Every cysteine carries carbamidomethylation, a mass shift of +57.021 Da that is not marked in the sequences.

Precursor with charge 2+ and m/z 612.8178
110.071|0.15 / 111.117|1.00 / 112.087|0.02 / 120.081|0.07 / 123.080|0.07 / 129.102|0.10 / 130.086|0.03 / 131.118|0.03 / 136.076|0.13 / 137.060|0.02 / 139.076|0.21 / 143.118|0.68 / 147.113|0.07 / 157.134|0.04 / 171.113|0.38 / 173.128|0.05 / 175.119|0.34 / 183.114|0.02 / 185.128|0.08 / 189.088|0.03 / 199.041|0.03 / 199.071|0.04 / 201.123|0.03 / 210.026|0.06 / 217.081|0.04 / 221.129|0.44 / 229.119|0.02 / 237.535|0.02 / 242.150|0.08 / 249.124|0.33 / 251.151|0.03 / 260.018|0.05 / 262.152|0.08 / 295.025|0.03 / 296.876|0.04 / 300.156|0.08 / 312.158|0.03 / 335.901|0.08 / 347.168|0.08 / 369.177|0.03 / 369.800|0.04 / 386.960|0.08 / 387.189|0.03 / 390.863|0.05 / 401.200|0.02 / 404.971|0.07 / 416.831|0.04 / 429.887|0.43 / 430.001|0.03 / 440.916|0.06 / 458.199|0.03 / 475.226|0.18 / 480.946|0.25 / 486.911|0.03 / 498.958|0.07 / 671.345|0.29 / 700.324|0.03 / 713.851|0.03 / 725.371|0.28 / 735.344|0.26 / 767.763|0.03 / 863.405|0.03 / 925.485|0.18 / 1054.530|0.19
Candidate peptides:
  AVESLLHQGDR 0.99
PTMs: none | Calculated monoisotopic mass: 1223.6258 Da | Precursor error: -3.9 ppm | Intensity explained: 34% | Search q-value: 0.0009 | Neutral mass: 1223.621 Da
Ion assignments:
* 175.119 = y1
* 347.168 = y3
* 475.226 = y4
* 725.371 = y6
* 925.485 = y8
* 1054.530 = y9
* 171.113 = b2
* 300.156 = b3
* 387.189 = b4
* 458.199 = y4-NH3
* 369.177 = b4-H2O
* 143.118 = a2
* 110.071 = imm. H
* 112.087 = imm. R-NH3

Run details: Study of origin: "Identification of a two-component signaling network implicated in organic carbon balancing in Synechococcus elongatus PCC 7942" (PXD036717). Source organism: Synechococcus elongatus PCC 7942 = FACHB-805. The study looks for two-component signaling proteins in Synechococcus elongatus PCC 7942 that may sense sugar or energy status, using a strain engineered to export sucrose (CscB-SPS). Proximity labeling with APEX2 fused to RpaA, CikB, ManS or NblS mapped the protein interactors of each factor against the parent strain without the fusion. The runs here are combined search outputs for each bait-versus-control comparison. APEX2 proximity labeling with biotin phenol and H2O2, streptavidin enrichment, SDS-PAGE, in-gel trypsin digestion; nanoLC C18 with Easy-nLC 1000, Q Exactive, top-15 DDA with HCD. The sample: strain: PCC 7942; material: cells; genotype: sucrose export strain (CscB-SPS); extract: streptavidin-enriched biotinylated proteins; comparison: ManS-APEX2 bait versus parent strain without fusion. Enzyme: trypsin. Run on Q Exactive. Fragment peaks have been charge-reduced to 1+ wherever their charge could be determined.